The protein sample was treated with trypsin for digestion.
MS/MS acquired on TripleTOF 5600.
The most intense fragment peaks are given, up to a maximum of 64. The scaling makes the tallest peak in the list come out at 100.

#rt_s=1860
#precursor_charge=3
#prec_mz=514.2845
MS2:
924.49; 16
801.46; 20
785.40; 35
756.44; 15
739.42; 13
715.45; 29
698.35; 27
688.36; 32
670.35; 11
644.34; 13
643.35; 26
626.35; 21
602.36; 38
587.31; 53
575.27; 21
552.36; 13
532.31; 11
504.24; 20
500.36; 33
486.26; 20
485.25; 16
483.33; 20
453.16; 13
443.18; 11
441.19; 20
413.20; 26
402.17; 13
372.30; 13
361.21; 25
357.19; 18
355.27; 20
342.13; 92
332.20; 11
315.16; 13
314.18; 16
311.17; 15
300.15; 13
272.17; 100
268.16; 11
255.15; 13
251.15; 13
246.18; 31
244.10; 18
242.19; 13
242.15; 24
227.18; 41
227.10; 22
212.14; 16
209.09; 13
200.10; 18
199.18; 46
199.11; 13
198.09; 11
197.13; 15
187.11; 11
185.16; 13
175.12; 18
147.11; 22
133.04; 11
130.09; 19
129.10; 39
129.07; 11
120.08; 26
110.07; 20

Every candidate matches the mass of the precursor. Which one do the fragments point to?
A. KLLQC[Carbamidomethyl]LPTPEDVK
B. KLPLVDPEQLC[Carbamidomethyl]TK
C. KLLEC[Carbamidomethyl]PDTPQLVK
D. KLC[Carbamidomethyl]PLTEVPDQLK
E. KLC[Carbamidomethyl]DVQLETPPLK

KLLQC[Carbamidomethyl]LPTPEDVK, choice A.

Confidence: 99%
Identified fragments: 342.13: PED internal, 587.31: y5, 129.10: y1-H2O, 785.40: y7, 688.36: y6, 246.18: y2, 643.35: b5, 361.21: y3, 147.11: y1, 355.27: b3, 483.33: b4, 130.09: y1-NH3, 756.44: b6, 739.42: b6-NH3, 242.19: b2, 443.18: TPED internal, 670.35: y6-H2O